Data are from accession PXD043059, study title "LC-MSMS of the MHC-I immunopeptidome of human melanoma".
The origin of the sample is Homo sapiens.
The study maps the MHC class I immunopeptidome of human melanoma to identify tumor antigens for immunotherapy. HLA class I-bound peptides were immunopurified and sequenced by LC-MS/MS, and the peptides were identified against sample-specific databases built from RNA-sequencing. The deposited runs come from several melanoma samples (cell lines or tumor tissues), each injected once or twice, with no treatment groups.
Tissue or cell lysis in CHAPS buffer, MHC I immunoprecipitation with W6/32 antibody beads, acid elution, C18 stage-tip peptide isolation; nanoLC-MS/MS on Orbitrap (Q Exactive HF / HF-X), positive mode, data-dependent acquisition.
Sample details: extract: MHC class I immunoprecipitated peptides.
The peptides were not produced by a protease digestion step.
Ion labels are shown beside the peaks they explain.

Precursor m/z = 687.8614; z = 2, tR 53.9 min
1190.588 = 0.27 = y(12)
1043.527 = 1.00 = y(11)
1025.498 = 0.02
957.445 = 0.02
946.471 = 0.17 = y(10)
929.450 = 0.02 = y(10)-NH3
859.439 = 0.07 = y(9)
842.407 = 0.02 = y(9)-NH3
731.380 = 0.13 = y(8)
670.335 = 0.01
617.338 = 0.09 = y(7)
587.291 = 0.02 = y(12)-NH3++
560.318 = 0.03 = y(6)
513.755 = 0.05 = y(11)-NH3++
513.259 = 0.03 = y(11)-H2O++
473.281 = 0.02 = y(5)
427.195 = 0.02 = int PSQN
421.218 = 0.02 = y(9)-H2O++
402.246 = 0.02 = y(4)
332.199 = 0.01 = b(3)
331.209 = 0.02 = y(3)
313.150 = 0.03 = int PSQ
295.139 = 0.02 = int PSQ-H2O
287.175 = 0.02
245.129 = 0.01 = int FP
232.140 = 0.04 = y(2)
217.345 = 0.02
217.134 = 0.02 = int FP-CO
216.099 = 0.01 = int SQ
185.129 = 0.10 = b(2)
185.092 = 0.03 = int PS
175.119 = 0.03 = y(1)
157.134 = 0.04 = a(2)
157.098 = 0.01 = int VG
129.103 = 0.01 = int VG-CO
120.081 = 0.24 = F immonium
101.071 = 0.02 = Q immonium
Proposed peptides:
1. LAFPSQNGSAAVGR (confidence 0.99)
Elemental formula: C59H95N19O19
Calculated monoisotopic mass: 1373.7052 Da
Share of listed intensity explained: 96%
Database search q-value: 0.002
From protein: Lysosomal-trafficking regulator (LYST, Q99698)
Measured neutral mass: 1373.708 Da
Residues the ladder does not order: L1-A2